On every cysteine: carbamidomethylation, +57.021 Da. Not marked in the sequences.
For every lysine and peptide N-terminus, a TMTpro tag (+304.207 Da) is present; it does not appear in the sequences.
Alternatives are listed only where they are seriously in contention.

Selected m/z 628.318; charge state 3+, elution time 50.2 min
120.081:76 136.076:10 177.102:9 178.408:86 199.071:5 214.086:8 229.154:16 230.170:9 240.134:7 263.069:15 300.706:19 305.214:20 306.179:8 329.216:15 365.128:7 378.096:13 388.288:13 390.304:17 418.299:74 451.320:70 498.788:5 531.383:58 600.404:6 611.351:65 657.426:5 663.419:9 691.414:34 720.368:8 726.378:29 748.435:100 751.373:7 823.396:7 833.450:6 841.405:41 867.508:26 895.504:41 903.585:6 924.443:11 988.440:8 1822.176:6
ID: LICGFM[+15.9949]DDCK [secure, 99%]
Modified residues: oxidation on M6
Chemical formula: C68[13C]14H133N15[15N]4O24S3
Explained intensity: 75%
Cleavages seen: 9 of 9
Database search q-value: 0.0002
Source protein: Golgi apparatus protein 1 (GLG1, Q92896)
Observed mass: 1881.932 Da
Order not fixed by the main ion series: none
Peak annotations: {"F immonium": 120.081, "int(M[+15.9949]D)": 263.069, "cleaved tag": 305.214, "y2++": 306.179, "int(CGF)": 365.128, "int(M[+15.9949]DD)": 378.096, "a1": 390.304, "b1": 418.299, "y1": 451.320, "b2": 531.383, "y2": 611.351, "a3": 663.419, "b3": 691.414, "y3": 726.378, "b4": 748.435, "y4-H2O": 823.396, "y4": 841.405, "a5": 867.508, "b5": 895.504, "y5-CH4SO": 924.443, "y5": 988.440}

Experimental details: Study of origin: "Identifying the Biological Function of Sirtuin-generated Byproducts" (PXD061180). The sample derives from Homo sapiens. Sample conditions: strain: HCT116; material: cell lysate; extract: soluble fraction after 48-58 °C heat gradient; multiplexed treatments: water control, O-acetyl-ADP-ribose, ADP-ribose, nicotinamide, NAD, AMP (1 mM each). Digest: trypsin. Fragmentation was carried out by HCD, with Orbitrap Fusion Lumos as the instrument.